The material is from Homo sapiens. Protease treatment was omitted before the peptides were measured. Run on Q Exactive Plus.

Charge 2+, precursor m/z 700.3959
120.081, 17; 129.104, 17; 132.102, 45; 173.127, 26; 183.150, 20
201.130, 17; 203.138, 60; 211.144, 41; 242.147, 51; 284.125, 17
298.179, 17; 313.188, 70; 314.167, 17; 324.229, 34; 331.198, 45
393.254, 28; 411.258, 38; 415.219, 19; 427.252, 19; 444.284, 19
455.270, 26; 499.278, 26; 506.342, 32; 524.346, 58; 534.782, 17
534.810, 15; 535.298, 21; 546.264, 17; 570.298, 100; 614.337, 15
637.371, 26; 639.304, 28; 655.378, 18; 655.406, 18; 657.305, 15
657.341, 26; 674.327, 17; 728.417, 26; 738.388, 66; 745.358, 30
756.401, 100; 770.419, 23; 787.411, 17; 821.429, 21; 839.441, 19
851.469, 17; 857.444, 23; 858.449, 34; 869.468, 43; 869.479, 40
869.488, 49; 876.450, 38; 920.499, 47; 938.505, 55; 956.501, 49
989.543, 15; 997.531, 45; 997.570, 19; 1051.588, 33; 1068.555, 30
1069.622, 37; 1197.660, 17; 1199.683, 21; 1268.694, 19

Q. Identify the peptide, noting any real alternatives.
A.
1. SLPLLMDSVIQAL	0.99

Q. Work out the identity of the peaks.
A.
ion	m/z
y1+	132.102
y2+	203.138
y3+	331.198
y4+	444.284
y8+	876.450
y9+	989.543
y11+	1199.683
b3+	298.179
b4+	411.258
b5+	524.346
b6+	655.378
b7+	770.419
b8+	857.444
b9+	956.501
b11+	1197.660
b12+	1268.694
y3-H2O+	313.188
y3-NH3+	314.167
y4-NH3+	427.252
y8-H2O+	858.449
b4-H2O+	393.254
b5-H2O+	506.342
b6-H2O+	637.371
b8-H2O+	839.441
b9-H2O+	938.505
b10-H2O+	1051.588
a2+	173.127
int(LPL)	324.229
int(DSVI)	415.219
int(PLLM)	455.270
int(PLLMD)	570.298